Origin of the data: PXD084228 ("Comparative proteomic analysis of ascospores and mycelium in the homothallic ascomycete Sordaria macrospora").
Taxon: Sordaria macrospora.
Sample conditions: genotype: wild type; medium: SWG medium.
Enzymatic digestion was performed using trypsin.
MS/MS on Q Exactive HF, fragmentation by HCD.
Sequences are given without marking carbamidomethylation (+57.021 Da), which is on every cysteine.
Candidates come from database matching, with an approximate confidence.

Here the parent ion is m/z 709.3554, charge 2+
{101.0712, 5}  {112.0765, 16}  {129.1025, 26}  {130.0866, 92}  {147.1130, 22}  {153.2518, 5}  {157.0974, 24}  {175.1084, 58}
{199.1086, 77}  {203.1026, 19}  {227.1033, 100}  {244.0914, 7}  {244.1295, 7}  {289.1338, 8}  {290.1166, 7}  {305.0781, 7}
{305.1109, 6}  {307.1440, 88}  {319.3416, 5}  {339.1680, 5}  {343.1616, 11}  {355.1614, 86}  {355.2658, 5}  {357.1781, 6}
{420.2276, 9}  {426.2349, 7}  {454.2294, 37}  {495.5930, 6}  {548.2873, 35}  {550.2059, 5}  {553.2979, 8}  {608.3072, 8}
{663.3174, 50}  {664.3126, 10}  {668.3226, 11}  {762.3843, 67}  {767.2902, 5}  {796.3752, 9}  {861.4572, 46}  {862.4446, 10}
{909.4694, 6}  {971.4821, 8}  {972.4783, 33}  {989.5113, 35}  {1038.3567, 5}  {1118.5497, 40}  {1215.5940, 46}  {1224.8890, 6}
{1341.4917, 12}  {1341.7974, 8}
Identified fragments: 147.1130 [y1 +K], 307.1440 [y2 +C], 420.2276 [y3 +I], 548.2873 [y4 +Q], 663.3174 [y5 +D], 762.3843 [y6 +V], 861.4572 [y7 +V], 989.5113 [y8 +Q], 1118.5497 [y9 +E], 1215.5940 [y10 +P], 608.3072 [y10(2+)], 203.1026 [b2 +TT], 129.1025 [y1-H2O], 130.0866 [y1-NH3], 289.1338 [y2-H2O], 290.1166 [y2-NH3], 972.4783 [y8-NH3], 175.1084 [a2], 199.1086 [int TP], 227.1033 [int PE], 244.0914 [int DQ], 339.1680 [int EQV-H2O], 343.1616 [int VDQ], 355.1614 [int PEQ], 357.1781 [int EQV], 454.2294 [int PEQV], 553.2979 [int PEQVV], 668.3226 [int PEQVVD], 101.0712 [imm Q]
Possible peptides:
  TTPEQVVDQICK, 0.99
Modifications: only the fixed ones
Share of listed intensity explained: 86%
Backbone bonds with an ion: 10 of 11
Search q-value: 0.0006
Protein match: Small ribosomal subunit protein uS15 N-terminal domain-containing protein (SMACR_00420, A0A8S8ZUF8)
Taxon: Sordaria macrospora